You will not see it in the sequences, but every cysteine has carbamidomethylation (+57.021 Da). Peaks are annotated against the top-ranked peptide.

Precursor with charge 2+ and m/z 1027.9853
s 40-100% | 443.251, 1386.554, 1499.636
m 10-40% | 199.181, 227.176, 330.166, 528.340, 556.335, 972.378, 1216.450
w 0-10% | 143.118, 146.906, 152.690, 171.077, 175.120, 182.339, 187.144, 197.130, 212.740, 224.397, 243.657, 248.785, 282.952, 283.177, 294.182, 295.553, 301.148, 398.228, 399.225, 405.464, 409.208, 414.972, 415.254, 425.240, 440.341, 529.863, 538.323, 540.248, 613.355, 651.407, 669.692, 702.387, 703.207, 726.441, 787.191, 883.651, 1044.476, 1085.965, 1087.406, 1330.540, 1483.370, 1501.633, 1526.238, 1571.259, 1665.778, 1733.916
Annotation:
y2 +FK	294.182
y3 +D	409.208
y4 +M	540.248
y8	972.378
y9 +D	1087.406
y10 +E	1216.450
y12 +GI	1386.554
y13 +L	1499.636
b2 +LL	227.176
b4 +TD	443.251
b5 +I	556.335
b7 +LG	726.441
b4-18	425.240
b5-18	538.323
b6-18	651.407
a2	199.181
a4	415.254
a5	528.340
internal LTD	330.166
internal DILG	399.225
Leading candidate: LLTDILGIEDYN(-17.03)GDMDFK
How sure: likely, 70%
Close rivals: n/a
Measured neutral mass: 2053.956 Da

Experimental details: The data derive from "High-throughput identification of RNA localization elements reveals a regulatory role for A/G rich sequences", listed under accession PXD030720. organism=Mus musculus. Digested with trypsin. Spectrometer: Q Exactive HF. Peaks come from MaxQuant's processed lists, in which most multiply charged fragments are given as 1+.